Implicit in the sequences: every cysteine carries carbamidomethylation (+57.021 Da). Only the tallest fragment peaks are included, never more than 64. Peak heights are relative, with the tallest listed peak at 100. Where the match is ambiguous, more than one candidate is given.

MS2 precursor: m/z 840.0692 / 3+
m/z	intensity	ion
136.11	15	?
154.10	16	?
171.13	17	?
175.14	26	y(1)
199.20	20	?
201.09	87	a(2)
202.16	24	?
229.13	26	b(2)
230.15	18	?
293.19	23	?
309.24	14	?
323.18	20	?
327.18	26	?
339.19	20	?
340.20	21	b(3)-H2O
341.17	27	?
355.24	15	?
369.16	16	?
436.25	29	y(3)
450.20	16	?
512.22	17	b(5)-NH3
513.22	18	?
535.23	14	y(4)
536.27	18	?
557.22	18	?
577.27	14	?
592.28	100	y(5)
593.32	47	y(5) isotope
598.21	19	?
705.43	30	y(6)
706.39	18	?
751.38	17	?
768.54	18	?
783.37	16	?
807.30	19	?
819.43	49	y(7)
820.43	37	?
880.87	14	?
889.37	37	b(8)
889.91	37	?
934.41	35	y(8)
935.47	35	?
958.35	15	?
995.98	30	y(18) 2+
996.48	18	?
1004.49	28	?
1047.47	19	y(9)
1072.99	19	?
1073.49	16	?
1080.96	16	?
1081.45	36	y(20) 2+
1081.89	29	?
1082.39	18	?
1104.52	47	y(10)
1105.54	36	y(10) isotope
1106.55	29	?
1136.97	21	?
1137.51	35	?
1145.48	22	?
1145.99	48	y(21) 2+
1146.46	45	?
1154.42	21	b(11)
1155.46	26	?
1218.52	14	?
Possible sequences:
  DIEGNNVFEGGFLGLDNIGVFNR and a sodium ion in place of a proton (+21.982 Da), position not fixed by the fragments: 0.90

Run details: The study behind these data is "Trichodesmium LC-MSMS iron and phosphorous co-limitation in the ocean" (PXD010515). The material is from Trichodesmium erythraeum IMS101. The sample: strain: IMS101. The proteins underwent trypsin digestion. Instrument = Orbitrap Fusion. Fragments were measured at unit resolution, so match them within 0.5 m/z.